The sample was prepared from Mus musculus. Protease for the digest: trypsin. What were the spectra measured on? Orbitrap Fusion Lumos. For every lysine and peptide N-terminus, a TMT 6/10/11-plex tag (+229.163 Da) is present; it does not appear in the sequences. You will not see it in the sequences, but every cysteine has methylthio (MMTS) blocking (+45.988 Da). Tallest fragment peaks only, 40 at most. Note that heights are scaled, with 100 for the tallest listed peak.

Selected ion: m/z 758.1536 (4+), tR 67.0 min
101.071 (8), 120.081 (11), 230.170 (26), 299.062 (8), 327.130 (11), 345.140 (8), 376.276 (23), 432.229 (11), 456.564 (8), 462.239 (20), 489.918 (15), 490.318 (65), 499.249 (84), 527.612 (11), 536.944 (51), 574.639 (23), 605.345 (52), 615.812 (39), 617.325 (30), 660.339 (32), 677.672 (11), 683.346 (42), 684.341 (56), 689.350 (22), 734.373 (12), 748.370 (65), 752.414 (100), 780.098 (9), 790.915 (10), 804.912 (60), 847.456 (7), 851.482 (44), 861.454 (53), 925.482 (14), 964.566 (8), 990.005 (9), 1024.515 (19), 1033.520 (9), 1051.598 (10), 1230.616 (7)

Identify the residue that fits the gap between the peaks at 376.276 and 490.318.
The difference is 114.042, which corresponds to asparagine (N), residue mass 114.043.

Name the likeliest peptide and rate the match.
1) SN(deam)IDRLEGDHQLLQESLVFDNK - fairly high

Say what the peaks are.
imm(Q) 101.071; imm(F) 120.081; tag ion 230.170; internal QES-H2O 327.130; internal QES 345.140; y1 376.276; b2 432.229; b10 3+ 456.564; y2 490.318; b11 3+ 499.249; b12 3+ 536.944; b13 3+ 574.639; y3 605.345; b9 2+ 615.812; b14 3+ 617.325; b4 660.339; b10 2+ 684.341; b16 3+ 689.350; b11 2+ 748.370; y4 752.414; b12 2+ 804.912; y5 851.482; b13 2+ 861.454; b14 2+ 925.482; y6 964.566; b15 2+ 990.005; b16-H2O 2+ 1024.515; b16 2+ 1033.520; y7 1051.598; b9 1230.616

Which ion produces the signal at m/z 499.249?
Ion b11 3+ is the peak at m/z 499.249: the first 11 residues (SNIDRLEGDHQ), charge 3+.

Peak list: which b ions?
b2, b4, b9, b10, b11, b12, b13, b14, b15 and b16.

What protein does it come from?
Alpha-actinin-3 (Actn3, O88990), residues 696 to 717.

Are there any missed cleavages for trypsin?
1, on the C-terminal side of R5.